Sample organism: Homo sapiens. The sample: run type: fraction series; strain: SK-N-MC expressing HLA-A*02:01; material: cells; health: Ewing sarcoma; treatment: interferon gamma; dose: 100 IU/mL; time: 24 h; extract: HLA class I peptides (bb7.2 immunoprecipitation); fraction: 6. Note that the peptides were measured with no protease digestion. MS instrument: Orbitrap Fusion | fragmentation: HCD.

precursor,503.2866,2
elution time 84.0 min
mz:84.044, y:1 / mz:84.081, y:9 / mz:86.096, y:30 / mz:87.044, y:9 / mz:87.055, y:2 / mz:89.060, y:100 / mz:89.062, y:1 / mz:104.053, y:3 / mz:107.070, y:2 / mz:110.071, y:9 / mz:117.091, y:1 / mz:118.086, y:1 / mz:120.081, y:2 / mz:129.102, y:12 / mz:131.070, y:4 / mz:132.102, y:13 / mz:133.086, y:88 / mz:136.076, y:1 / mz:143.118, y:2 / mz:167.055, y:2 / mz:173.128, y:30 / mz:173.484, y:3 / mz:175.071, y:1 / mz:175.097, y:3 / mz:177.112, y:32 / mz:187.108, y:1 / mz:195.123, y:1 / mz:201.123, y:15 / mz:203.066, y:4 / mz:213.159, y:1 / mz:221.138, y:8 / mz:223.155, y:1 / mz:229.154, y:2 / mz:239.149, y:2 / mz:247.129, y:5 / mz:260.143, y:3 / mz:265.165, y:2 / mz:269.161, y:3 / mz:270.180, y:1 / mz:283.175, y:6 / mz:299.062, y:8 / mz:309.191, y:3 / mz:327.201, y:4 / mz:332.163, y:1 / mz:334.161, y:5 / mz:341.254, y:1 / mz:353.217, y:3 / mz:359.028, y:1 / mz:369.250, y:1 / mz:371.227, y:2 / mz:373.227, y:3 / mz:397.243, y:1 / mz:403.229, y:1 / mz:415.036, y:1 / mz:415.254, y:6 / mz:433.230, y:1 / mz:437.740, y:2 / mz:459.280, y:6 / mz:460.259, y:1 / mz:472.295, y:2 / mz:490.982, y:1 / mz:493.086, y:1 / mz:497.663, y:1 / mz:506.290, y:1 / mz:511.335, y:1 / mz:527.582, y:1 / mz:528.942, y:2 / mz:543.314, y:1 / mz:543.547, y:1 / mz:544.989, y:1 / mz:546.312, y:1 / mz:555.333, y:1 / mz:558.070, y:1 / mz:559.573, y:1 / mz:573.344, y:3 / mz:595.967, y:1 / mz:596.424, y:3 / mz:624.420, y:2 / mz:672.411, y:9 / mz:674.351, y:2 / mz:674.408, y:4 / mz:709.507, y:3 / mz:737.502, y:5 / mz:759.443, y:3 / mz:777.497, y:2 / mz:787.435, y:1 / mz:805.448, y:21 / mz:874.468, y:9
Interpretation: SLMKLVSDL
Estimated confidence: 0.99
Modifications: none
Formula: C44H80N10O14S
Monoisotopic mass: 1004.5576 Da
Bonds covered: 7 of 8
Taxon: Homo sapiens
Residues whose order the peaks leave open: S1-L2
Explained peaks:
84.08 immonium K-NH3
86.10 immonium L/I
104.05 immonium M
132.10 y1
173.13 a2
201.12 b2
247.13 y2
332.16 b3
334.16 y3
341.25 int KLV
373.23 int LMK
403.23 y7++
433.23 y4
437.74 b8++
460.26 b4
472.30 int MKLV
546.31 y5
555.33 b5-H2O
573.34 b5
672.41 b6
674.41 y6
759.44 b7
787.44 y7-H2O
805.45 y7
874.47 b8